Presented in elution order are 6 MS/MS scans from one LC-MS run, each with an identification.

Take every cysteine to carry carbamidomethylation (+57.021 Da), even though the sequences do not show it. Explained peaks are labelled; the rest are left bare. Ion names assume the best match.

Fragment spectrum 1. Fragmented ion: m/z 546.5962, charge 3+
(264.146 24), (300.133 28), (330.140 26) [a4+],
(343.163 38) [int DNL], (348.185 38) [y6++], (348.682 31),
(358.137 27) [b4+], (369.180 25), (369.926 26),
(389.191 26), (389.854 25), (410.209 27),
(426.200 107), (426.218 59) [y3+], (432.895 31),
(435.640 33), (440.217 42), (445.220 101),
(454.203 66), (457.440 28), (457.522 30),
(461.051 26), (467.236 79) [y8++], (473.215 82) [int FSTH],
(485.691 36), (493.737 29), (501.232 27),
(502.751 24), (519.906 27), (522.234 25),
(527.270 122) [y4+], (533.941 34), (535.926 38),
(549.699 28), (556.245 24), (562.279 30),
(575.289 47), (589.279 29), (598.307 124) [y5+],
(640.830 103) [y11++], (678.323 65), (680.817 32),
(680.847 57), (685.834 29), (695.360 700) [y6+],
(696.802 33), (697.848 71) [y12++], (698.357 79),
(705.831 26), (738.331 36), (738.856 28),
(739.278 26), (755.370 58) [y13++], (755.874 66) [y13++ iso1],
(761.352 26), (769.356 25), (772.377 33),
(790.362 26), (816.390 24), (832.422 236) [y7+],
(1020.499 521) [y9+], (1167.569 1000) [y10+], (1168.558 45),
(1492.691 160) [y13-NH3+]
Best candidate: GADNLFSTHPATHNR
ID confidence: 99%
Backbone bonds with an ion: 11 of 14 | Protein match: Protease HtpX homolog (htpX, B8H051) | Location: 265-279 | Residues whose order the peaks leave open: G1-A2, H13-R15

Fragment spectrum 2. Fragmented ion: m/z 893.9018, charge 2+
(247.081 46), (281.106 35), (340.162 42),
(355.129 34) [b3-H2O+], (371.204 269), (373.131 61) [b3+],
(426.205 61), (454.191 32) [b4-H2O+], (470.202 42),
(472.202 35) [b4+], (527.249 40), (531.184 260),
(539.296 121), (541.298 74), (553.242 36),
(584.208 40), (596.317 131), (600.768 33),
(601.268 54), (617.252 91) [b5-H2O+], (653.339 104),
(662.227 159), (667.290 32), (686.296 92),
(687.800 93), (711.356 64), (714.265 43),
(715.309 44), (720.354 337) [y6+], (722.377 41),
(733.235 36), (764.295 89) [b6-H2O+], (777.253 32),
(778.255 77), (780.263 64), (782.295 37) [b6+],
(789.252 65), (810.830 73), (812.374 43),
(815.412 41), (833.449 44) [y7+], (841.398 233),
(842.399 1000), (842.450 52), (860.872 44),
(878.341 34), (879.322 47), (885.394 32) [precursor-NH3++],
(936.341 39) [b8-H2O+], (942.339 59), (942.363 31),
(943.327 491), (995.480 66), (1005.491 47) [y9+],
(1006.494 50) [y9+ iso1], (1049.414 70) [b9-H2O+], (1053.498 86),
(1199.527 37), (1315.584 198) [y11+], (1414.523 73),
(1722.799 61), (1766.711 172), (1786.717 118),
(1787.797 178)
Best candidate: EQDVYM[+15.9949]GDIPLM[+15.9949]TDK
ID confidence: 90%
Backbone bonds with an ion: 5 of 14 | Protein match: DNA-directed RNA polymerase subunit beta (rpoB, B8GZW7) | Location: 125-139 | Residues whose order the peaks leave open: E1-D3, Y5-M6, G7-D8, P10-K15

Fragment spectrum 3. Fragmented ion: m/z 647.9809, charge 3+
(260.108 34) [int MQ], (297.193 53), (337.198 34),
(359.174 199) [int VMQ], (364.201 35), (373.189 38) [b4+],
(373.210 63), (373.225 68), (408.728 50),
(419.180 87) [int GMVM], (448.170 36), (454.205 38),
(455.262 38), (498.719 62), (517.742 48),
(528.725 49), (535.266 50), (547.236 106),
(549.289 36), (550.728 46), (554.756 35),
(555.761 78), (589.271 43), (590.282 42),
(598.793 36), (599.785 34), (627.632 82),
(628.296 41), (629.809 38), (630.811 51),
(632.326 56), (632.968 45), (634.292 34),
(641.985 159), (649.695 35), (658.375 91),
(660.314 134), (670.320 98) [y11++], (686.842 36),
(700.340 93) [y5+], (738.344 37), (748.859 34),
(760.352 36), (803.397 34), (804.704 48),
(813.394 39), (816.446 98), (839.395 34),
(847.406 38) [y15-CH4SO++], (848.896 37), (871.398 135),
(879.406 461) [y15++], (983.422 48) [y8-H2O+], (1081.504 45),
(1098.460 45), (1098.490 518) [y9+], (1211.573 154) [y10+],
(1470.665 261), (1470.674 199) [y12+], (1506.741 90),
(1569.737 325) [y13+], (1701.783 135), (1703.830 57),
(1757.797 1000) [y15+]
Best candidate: ALGMVMQLPEGDRYSM[+15.9949]K
ID confidence: 90%
Backbone bonds with an ion: 7 of 16 | Protein match: ATP-dependent zinc metalloprotease FtsH (ftsH, B8H444) | Location: 441-457 | Residues whose order the peaks leave open: A1-L2, G3-M4, P9-D12, R13-K17

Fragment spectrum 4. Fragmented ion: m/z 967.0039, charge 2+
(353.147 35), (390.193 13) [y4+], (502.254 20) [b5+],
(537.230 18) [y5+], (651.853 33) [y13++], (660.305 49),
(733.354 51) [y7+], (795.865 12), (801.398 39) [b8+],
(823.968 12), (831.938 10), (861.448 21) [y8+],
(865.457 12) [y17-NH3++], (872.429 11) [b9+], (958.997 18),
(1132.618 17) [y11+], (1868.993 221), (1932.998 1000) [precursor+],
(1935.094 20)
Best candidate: ADTTLEGLASLKPVM[+15.9949]GEGK
ID confidence: 90%
Backbone bonds with an ion: 8 of 18 | Protein match: acetyl-CoA C-acyltransferase (CCNA_03575, A0A0H3CFB3) | Location: 224-242 | Residues whose order the peaks leave open: A1-L5, G7-L8, S10-L11, P13-V14, G16-K19

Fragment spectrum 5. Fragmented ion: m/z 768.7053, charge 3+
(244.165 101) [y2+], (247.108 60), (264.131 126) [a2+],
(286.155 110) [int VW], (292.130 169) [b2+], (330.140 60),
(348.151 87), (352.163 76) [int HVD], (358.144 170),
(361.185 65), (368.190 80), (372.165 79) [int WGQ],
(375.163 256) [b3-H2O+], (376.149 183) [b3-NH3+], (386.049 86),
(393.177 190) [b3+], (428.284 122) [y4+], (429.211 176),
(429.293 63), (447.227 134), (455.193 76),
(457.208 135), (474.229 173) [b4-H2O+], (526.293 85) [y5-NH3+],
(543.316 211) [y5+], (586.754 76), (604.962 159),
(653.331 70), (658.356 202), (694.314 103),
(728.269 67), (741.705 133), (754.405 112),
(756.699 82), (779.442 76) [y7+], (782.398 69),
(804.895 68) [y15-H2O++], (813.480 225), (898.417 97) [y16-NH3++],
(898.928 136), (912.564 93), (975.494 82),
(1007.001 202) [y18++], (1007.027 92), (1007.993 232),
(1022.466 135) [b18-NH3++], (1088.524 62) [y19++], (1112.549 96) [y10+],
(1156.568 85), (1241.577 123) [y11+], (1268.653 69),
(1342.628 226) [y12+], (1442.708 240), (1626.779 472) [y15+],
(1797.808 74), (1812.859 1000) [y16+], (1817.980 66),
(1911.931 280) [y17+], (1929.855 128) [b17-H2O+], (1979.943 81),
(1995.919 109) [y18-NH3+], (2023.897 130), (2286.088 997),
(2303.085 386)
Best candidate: QYTVWGQVTEGM[+15.9949]EHVDALPK
ID confidence: 99%
Backbone bonds with an ion: 12 of 19 | Protein match: Peptidyl-prolyl cis-trans isomerase (CCNA_01655, A0A0H3C7Y1) | Location: 117-136 | Residues whose order the peaks leave open: G6-V8, G11-E13, H14-V15, A17-L18, P19-K20

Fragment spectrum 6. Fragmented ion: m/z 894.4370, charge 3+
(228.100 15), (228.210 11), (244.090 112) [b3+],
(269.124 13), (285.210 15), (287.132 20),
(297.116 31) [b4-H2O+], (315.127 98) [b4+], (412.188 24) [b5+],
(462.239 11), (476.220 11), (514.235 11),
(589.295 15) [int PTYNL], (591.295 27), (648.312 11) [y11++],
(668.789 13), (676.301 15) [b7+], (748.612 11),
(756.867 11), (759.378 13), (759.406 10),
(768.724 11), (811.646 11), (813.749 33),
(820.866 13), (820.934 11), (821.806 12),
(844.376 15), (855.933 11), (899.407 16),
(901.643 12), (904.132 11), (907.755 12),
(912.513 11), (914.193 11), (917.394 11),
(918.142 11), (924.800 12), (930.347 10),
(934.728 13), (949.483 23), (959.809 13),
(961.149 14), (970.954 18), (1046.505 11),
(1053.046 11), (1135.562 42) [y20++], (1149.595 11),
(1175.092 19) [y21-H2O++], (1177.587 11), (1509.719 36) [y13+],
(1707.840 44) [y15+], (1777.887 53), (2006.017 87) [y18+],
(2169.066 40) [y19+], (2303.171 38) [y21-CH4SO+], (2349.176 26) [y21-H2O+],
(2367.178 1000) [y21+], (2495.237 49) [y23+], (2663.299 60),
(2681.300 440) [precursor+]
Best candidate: ADGAPTYNLAVVVDDHDM[+15.9949]GVTHVIR
ID confidence: 90%
Backbone bonds with an ion: 9 of 24 | Protein match: Glutamate--tRNA ligase (gltX, Q9A721) | Location: 178-202 | Residues whose order the peaks leave open: A1-D2, N8-A10, V13-D14, D15-R25

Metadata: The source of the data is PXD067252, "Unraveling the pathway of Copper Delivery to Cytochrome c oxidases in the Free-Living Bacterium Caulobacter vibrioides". Material from Caulobacter vibrioides NA1000 was analysed. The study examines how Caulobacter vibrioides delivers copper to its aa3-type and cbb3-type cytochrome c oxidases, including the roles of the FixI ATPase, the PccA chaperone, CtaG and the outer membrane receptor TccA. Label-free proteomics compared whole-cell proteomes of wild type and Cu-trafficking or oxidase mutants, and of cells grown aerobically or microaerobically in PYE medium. Conditions of this sample: strain: NA1000; material: whole cells. The protease here was trypsin. Tandem mass spectra were obtained on timsTOF Pro.